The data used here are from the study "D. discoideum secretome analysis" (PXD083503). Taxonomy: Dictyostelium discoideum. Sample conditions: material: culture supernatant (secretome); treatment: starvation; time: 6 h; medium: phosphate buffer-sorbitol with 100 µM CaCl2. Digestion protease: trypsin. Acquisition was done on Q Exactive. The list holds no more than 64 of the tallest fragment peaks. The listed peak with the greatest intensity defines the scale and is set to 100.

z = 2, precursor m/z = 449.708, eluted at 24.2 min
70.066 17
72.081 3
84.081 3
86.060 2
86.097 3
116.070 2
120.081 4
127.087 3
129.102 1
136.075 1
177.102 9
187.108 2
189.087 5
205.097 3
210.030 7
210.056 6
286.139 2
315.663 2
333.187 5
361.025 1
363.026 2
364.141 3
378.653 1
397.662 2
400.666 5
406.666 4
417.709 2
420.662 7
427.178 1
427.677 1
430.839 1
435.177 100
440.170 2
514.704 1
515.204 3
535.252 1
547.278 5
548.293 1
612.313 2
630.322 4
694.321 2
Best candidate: GFM(ox)VDSAR
Chance of being right: 90%
Modifications: oxidation on M3 | Explained intensity: 15% | Backbone bonds with an ion: 3 of 7 | From protein: Beta-hexosaminidase subunit A1 (hexa1, P13723) | Residues: 159-166 | Protein's organism: Dictyostelium discoideum | Neutral mass: 897.401 Da | Residues the ladder does not order: G1-F2, V4-D5, S6-R8
Fragment annotation: 72.081 [Imm-V], 120.081 [Imm-F], 177.102 [a(2)+], 205.097 [b(2)+], 333.187 [y(3)+], 417.709 [prec-CH4SO++], 547.278 [y(5)+], 630.322 [y(6)-CH4SO+], 694.321 [y(6)+]